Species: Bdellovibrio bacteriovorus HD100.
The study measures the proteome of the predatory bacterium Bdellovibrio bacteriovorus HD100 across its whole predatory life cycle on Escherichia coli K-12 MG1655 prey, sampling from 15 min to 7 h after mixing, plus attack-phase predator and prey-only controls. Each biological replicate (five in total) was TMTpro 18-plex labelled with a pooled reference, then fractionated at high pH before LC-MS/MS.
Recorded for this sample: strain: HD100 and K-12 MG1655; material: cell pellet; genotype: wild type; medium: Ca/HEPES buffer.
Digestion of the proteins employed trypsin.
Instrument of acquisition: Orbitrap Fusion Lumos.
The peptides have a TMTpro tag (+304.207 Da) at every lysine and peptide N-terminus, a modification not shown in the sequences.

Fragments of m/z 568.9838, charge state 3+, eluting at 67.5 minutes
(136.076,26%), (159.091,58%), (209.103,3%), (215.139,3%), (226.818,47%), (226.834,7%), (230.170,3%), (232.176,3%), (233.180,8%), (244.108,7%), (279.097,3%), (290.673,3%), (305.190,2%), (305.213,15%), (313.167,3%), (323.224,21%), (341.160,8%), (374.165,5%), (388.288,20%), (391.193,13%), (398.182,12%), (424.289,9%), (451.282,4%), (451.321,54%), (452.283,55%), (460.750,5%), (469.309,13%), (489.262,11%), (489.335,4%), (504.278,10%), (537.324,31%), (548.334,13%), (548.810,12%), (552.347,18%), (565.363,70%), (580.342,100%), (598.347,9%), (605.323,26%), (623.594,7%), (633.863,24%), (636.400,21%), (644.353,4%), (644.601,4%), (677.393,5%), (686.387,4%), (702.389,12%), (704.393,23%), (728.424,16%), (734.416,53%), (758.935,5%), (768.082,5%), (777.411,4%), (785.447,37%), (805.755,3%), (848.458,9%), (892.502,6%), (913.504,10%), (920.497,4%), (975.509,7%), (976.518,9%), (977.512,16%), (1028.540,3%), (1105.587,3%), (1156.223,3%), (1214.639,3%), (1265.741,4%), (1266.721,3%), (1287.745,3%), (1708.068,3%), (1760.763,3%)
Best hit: FQPGWGYNK
Confidence in the match: 0.99
Modifications: only the fixed ones
Formula: C69[13C]14H119N15[15N]4O19
Calculated mass: 1703.9281 Da
Cleavages seen: 8 of 8
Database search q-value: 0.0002
Species: Bdellovibrio bacteriovorus
Interpreted peaks:
136.076  imm. Y
159.091  imm. W
244.108  int GW
305.213  whole tag
341.160  int PGW
398.182  int PGWG
424.289  a(1)+
451.321  y(1)+
452.283  b(1)+
548.334  y(2)-NH3+
552.347  a(2)+
565.363  y(2)+
580.342  b(2)+
677.393  b(3)+
728.424  y(3)+
734.416  b(4)+
785.447  y(4)+
892.502  a(5)+
920.497  b(5)+
977.512  b(6)+
1028.540  y(6)+